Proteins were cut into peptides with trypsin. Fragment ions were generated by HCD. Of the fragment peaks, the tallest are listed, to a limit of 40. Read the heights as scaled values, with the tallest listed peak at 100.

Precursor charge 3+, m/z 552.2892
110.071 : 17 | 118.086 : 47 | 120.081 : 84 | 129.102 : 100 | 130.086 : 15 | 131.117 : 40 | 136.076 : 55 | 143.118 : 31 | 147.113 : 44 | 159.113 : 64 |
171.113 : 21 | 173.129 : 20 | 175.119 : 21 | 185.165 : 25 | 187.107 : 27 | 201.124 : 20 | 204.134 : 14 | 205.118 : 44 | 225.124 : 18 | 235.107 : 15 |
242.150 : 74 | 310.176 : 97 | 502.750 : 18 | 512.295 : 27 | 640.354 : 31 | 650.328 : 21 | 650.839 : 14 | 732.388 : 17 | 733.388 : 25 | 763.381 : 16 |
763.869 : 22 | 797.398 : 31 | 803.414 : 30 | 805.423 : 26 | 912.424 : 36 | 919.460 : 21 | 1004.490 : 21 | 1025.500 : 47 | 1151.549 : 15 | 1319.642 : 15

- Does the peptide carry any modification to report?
  None.

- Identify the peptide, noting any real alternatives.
  RNIQQYNSFVSLSV
How sure: almost certain, 99%

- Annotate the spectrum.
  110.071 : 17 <?> | 118.086 : 47 <y1> | 120.081 : 84 <Imm-F> | 129.102 : 100 <?> | 130.086 : 15 <?> | 131.117 : 40 <?> | 136.076 : 55 <Imm-Y> | 143.118 : 31 <?> | 147.113 : 44 <?> | 159.113 : 64 <?> |
171.113 : 21 <?> | 173.129 : 20 <?> | 175.119 : 21 <?> | 185.165 : 25 <?> | 187.107 : 27 <y2-H2O> | 201.124 : 20 <?> | 204.134 : 14 <?> | 205.118 : 44 <y2> | 225.124 : 18 <?> | 235.107 : 15 <?> |
242.150 : 74 <?> | 310.176 : 97 <?> | 502.750 : 18 <b8^2> | 512.295 : 27 <b4> | 640.354 : 31 <b5> | 650.328 : 21 <?> | 650.839 : 14 <?> | 732.388 : 17 <?> | 733.388 : 25 <?> | 763.381 : 16 <?> |
763.869 : 22 <?> | 797.398 : 31 <?> | 803.414 : 30 <b6> | 805.423 : 26 <?> | 912.424 : 36 <?> | 919.460 : 21 <?> | 1004.490 : 21 <b8> | 1025.500 : 47 <?> | 1151.549 : 15 <b9> | 1319.642 : 15 <b11-H2O>
Looks chimeric with: LQDFKLDFGNFQGK, charge 3, m/z 552.95; its peaks: y1 147.113, y2 204.134, b2 242.150, y6 650.328, y7 797.398, y8 912.424, y9 1025.500